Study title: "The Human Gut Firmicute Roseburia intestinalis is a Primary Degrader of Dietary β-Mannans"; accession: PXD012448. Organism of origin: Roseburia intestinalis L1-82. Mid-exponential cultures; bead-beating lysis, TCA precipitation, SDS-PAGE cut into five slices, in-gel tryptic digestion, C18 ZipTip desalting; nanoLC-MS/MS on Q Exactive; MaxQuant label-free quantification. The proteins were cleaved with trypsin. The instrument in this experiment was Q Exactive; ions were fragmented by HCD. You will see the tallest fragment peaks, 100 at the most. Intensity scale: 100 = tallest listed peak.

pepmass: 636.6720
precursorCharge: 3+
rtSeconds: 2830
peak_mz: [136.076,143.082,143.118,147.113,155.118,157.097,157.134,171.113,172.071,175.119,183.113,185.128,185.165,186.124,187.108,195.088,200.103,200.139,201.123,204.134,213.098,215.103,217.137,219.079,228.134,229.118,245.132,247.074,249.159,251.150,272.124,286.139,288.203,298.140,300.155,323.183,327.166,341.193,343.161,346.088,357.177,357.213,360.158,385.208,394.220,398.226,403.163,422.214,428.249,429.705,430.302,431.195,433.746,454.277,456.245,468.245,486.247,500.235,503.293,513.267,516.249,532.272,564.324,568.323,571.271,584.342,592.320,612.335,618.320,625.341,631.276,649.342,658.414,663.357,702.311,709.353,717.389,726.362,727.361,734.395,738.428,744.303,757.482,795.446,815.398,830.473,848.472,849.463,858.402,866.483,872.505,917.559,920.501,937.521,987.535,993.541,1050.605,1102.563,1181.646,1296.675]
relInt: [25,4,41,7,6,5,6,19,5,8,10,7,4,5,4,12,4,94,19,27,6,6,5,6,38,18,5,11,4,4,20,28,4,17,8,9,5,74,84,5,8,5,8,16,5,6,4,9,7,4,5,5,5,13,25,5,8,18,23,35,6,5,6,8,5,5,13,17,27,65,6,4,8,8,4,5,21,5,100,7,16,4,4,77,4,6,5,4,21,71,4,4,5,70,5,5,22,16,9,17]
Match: [Carbamidomethyl]-VADLGVDMLAAGIGNIHGK (high, 90%)
PTMs: carbamidomethylation on the N-terminus
Theoretical neutral mass: 1906.9935 Da
Error: +0.4 ppm
Cleavages seen: 18 of 18
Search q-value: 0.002
Source protein: Fructose-1,6-bisphosphate aldolase, class II (fba, C7G5D8)
Taxon: Roseburia intestinalis
Peak assignments: b7 = 727.361 | a2 = 200.139 | b3 = 343.161 | y8 = 795.446 | y3 = 341.193 | y9 = 866.483 | y10 = 937.521 | y6 = 625.341 | LG-CO internal = 143.118 | b2 = 228.134 | b5 = 513.267 | DLG internal = 286.139 | y2 = 204.134 | b4 = 456.245 | y11 = 1050.605 | b8 = 858.402 | GVD internal = 272.124 | DL-CO internal = 201.123 | LG internal = 171.113 | DL internal = 229.118 | b6 = 612.335 | y13 = 1296.675 | DLGV internal = 385.208 | y7 = 738.428 | y4 = 454.277 | HG internal = 195.088 | DM internal = 247.074 | GNIH internal = 422.214 | y3-H2O = 323.183 | y12 = 1181.646 | y5 = 568.323 | ADL internal = 300.155 | DML internal = 360.158 | ADLG internal = 357.177 | a4 = 428.249 | y1 = 147.113 | LA internal = 185.128 | y8++ = 398.226 | VD internal = 215.103 | LA-CO internal = 157.134 | DM-CO internal = 219.079 | y2-H2O = 186.124 | y9++ = 433.746 | GN internal = 172.071 | DMLA internal = 431.195 | b1 = 157.097 | b7-H2O = 709.353 | a6 = 584.342 | ML-CO internal = 217.137 | y10-NH3 = 920.501 | ML internal = 245.132 | y2-NH3 = 187.108 | AA internal = 143.082 | IH internal = 251.150 | AAG internal = 200.103 | y9-NH3 = 849.463 | GVDM internal = 403.163